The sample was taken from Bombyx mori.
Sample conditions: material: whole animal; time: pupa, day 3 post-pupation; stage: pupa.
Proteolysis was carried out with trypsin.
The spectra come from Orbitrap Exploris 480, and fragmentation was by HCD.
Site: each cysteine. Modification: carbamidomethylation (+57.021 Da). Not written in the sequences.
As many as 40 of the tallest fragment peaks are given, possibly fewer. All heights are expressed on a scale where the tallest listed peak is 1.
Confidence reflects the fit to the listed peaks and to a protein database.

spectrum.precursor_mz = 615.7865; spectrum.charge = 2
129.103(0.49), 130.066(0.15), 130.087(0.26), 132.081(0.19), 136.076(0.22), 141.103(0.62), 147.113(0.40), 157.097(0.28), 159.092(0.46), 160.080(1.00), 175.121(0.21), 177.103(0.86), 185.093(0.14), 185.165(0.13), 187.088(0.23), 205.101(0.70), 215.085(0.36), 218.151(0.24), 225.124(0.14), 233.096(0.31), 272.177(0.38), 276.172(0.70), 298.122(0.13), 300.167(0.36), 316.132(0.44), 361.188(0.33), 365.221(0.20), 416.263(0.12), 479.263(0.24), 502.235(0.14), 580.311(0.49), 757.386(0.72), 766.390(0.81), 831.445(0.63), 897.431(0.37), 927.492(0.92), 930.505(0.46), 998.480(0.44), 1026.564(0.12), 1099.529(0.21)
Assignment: MTTMWTNFAK - 0.99
Modifications: none; Chemical formula: C55H83N13O15S2; Calculated monoisotopic mass: 1229.5573 Da; Error: +0.9 ppm; Share of listed intensity explained: 41%; Cleavages seen: 9 of 9; Observed mass: 1229.558 Da
Ion assignments: 129.103: y1-H2O, 130.087: y1-NH3, 147.113: y1, 159.092: immonium W, 205.101: a2, 215.085: b2-H2O, 218.151: y2, 233.096: b2, 316.132: b3-H2O, 365.221: y3, 479.263: y4, 580.311: y5, 766.390: y6, 897.431: y7, 998.480: y8, 1099.529: y9